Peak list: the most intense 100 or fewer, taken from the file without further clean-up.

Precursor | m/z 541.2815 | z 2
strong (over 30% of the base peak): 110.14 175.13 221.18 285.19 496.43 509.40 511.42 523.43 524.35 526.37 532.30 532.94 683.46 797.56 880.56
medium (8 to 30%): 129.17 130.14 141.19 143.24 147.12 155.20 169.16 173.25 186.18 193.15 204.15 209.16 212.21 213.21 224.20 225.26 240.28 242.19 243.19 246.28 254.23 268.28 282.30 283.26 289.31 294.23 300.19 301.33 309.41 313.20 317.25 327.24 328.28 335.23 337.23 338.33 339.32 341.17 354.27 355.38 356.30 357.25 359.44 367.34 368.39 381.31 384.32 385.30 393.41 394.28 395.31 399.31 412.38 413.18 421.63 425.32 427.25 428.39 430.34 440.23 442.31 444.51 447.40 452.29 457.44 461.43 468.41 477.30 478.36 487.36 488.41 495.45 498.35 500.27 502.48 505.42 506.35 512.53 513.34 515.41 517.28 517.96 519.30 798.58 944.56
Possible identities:
1. HM[Oxidation]NPALLNR (confident)
Precursor error: -1.3 ppm
Explained intensity: 19%
Cleavages seen: 6 of 8
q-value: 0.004
Order not shown by the fragments: P4-A5
Fragment ions: y1+ 175.13; y2+ 289.31; y4+ 515.41; y6+ 683.46; y7+ 797.56; y8+ 944.56; b2+ 285.19; y3-H2O+ 384.32; y3-NH3+ 385.30; y4-NH3+ 498.35; b3+ or y7++ 399.31; p-H2O++ 532.30; y7+ M+1 798.58

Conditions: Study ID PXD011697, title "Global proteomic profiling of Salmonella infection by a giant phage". The sample: organism: Salmonella enterica serovar Typhimurium; material: cells; medium: M9CA medium with glucose. Proteins were proteolysed with trypsin. The mass spectrometer was Orbitrap Fusion Lumos. Fragments were measured at unit resolution, so match them within 0.5 m/z.